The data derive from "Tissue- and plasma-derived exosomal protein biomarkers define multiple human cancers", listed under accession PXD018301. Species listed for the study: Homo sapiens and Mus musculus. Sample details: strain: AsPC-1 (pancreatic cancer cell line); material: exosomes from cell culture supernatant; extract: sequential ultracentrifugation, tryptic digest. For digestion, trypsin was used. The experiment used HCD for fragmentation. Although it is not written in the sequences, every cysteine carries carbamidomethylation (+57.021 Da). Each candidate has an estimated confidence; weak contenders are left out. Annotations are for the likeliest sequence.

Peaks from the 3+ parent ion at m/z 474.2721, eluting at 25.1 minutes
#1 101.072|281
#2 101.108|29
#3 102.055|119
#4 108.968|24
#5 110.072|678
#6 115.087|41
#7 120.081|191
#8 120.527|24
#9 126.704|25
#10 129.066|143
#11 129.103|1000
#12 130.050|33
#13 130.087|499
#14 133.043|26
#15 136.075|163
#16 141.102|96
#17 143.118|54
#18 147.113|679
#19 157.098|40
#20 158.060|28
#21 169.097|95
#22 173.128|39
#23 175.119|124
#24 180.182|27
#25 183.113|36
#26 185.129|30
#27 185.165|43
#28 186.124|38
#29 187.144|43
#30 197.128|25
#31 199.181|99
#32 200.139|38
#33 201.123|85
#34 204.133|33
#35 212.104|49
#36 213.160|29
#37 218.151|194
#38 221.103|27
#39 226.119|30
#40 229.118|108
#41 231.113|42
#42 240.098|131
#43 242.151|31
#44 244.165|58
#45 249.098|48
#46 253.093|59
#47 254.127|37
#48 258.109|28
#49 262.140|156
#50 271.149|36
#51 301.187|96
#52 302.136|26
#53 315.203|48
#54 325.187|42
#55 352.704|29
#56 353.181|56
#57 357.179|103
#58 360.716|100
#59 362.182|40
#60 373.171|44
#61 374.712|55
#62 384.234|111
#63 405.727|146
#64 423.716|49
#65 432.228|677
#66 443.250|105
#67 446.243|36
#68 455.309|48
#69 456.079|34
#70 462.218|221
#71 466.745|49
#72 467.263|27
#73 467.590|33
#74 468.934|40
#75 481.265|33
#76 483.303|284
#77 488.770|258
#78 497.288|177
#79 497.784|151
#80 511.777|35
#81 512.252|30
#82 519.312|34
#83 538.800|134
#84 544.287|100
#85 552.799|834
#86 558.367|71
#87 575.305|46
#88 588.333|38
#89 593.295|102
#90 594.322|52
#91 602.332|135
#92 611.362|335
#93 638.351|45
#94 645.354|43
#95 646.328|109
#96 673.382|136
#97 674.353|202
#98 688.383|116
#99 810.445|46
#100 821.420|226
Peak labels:
* 101.07 = Q immonium
* 101.11 = K immonium
* 110.07 = H immonium
* 129.10 = y1-18
* 130.09 = y1-17
* 147.11 = y1
* 185.17 = internal-LV-28
* 200.14 = y2-18
* 201.12 = y2-17
* 213.16 = internal-LV
* 218.15 = y2
* 229.12 = internal-DL
* 242.15 = internal-LQ
* 253.09 = internal-HD
* 254.13 = b2-17
* 271.15 = b2
* 357.18 = internal-DLQ
* 374.71 = b6(2+)
* 384.23 = b3
* 405.73 = y7(2+)
* 423.72 = b7-17(2+)
* 432.23 = b7(2+)
* 455.31 = a4
* 483.30 = b4
* 488.77 = b8(2+)
* 544.29 = b9-17(2+)
* 552.80 = b9(2+)
* 558.37 = y5
* 602.33 = b10(2+)
* 611.36 = b5
* 673.38 = y6
* 810.45 = y7
Call: NRLVQHDLQVAK, 99%
Calculated mass: 1419.7946 Da
Precursor mass error: -0.1 ppm
Share of listed intensity explained: 60%
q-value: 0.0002